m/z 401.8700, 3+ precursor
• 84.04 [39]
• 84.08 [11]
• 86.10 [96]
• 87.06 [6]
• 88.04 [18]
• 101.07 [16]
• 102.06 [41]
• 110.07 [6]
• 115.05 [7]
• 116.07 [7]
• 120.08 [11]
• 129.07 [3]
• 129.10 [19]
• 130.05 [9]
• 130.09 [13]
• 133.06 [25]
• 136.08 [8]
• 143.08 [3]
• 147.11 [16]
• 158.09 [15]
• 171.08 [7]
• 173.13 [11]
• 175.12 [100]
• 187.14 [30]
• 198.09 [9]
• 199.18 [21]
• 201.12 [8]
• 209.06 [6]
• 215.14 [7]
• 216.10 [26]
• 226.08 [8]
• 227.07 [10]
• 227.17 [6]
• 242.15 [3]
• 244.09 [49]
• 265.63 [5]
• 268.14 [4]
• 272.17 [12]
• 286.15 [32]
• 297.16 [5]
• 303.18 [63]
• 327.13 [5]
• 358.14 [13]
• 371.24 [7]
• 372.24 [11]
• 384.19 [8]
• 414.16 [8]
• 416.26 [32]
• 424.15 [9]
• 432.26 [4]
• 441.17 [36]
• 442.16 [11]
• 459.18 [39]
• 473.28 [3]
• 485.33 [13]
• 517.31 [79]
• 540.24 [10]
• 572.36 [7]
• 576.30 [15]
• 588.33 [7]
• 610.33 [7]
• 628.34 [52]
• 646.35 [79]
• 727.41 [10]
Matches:
1. DQNTVETLQR	firm, 99%
Taxon: Mus musculus
Precursor neutral mass: 1202.588 Da
Peak labels: {"175.12": "y1", "303.18": "y2", "416.26": "y3", "517.31": "y4", "646.35": "y5", "244.09": "b2", "358.14": "b3", "459.18": "b4", "158.09": "y1-NH3", "286.15": "y2-NH3", "628.34": "y5-H2O", "727.41": "y6-H2O", "226.08": "b2-H2O", "227.07": "b2-NH3", "441.17": "b4-H2O", "540.24": "b5-H2O", "88.04": "a1", "216.10": "a2", "173.13": "int. TV-CO", "187.14": "int. TL-CO", "201.12": "int. TV", "215.14": "int. TL", "242.15": "int. LQ", "84.04": "E-H2O immonium", "86.10": "L/I immonium", "87.06": "N immonium", "101.07": "Q immonium", "102.06": "E immonium"}

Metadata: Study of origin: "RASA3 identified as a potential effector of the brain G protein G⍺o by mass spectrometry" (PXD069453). The sample originates from Mus musculus. Conditions of this sample: material: whole brain lysate immunoprecipitate; treatment: anti-Gαo IP, GDP; dose: 100 µM nucleotide; extract: gel plug in-gel tryptic digest. The digest was prepared with trypsin. Instrument: Q Exactive Plus; fragmentation: HCD.